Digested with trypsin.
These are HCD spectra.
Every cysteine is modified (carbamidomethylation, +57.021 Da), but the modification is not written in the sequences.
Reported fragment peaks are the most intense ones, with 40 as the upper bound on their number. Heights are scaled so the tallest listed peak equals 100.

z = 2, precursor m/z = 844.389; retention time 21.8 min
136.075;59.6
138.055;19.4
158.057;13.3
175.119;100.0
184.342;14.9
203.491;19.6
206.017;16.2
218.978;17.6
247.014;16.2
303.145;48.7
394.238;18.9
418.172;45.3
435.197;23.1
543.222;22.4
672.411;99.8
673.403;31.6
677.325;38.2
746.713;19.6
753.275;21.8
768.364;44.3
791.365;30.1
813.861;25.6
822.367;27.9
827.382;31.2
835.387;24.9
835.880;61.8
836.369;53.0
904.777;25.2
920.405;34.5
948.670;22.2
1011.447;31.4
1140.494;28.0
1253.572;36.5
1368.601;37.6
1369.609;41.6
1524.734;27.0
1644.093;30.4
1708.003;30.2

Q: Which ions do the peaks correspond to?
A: y1 +R = 175.119 | y6 = 768.364 | y8 +NE = 1011.447 | y9 +E = 1140.494 | y10 +L = 1253.572 | y11 +D = 1368.601 | b3 +YRD = 435.197 | b5 +LE = 677.325 | b6 +N = 791.365 | b7 +E = 920.405 | b2-NH3 = 303.145 | b3-NH3 = 418.172 | p-H2O(2+) = 835.387 | p-NH3(2+) = 835.880 | Y immonium = 136.075 | y11 isotope = 1369.609

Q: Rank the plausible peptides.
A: YRDLENEYNSTQR, very high

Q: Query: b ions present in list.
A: b3, b5, b6 and b7.

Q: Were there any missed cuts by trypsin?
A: The missed-cleavage count is 1, with no cut after R2.

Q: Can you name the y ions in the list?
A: y1, y6, y8, y9, y10 and y11.